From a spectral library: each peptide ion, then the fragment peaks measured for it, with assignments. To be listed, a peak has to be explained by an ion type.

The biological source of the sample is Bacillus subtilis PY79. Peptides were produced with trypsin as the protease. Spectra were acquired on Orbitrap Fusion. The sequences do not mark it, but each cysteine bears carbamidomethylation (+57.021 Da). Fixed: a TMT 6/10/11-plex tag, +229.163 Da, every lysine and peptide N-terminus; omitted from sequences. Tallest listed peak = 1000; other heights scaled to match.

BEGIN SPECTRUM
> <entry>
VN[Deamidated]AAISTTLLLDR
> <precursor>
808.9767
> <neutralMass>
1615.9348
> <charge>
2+
Ion m/z;Abund;Annotation
175.119;557;y1
230.171;948;tag ion
258.109;47;internal N[Deamidated]AA
273.120;75;y2-NH3
301.245;183;a1
329.240;136;b1
403.229;35;y3
444.267;443;b2
487.309;57;a3
515.305;240;b3
558.347;55;a4
586.342;420;b4
629.399;46;y5
671.432;47;a5
699.427;273;b5
768.449;70;b6-H2O
786.458;161;b6
869.497;93;b7-H2O
887.506;55;b7
918.528;122;y8
970.542;310;b8-H2O
988.555;95;b8
1031.611;77;y9
1083.627;83;b9-H2O
1101.644;73;b9
1102.647;82;y10
1173.687;464;y11
1288.714;263;y12
1616.947;1000;p
END SPECTRUM
Match probability: 99%

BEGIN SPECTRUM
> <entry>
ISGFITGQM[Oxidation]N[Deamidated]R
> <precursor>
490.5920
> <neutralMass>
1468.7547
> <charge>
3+
Ion m/z;Abund;Annotation
101.071;23;imm. Q
120.081;234;imm. F
175.119;191;y1
215.139;20;internal IT
230.171;395;tag ion
272.136;50;y2-H2O
273.120;30;y2-NH3
290.147;109;y2
315.260;84;a1
343.255;156;b1
373.184;58;y3-CH4SO
430.288;143;b2
437.183;70;y3
459.314;55;a3
469.298;48;b3-H2O
487.309;695;b3
501.243;66;y4-CH4SO
558.265;322;y5-CH4SO
565.241;36;y4
606.383;715;a4
622.263;173;y5
634.378;1000;b4
659.312;493;y6-CH4SO
719.467;68;a5
723.311;188;y6
747.462;129;b5
772.397;34;y7-CH4SO
848.511;27;b6
END SPECTRUM
Match probability: 99%

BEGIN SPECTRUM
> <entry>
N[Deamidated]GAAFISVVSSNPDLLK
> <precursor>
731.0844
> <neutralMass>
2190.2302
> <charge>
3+
Ion m/z;Abund;Annotation
120.081;129;imm. F
159.113;31;internal SV-CO
183.113;54;internal IS-H2O
185.093;24;internal PD-CO
187.108;42;internal SV
201.124;19;internal IS
202.083;11;internal SN
213.087;91;internal PD
230.171;188;tag ion
286.177;13;internal SVV
326.172;52;internal PDL
345.198;177;b1
376.277;364;y1
402.220;13;b2
445.261;13;a3
473.257;67;b3
489.361;275;y2
516.300;41;a4
544.294;491;b4
602.445;304;y3
663.368;88;a5
691.363;882;b5
700.447;18;y4-NH3
717.473;119;y4
776.453;32;a6
796.516;16;y5-H2O
804.447;274;b6
814.525;604;y5
863.483;29;a7
873.468;1000;b7-H2O
891.479;453;b7
928.569;47;y6
962.553;45;a8
972.535;95;b8-H2O
990.546;153;b8
1015.599;43;y7
1089.617;52;b9
1102.632;78;y8
1158.637;11;b10-H2O
1201.697;20;y9
END SPECTRUM
Match probability: 99%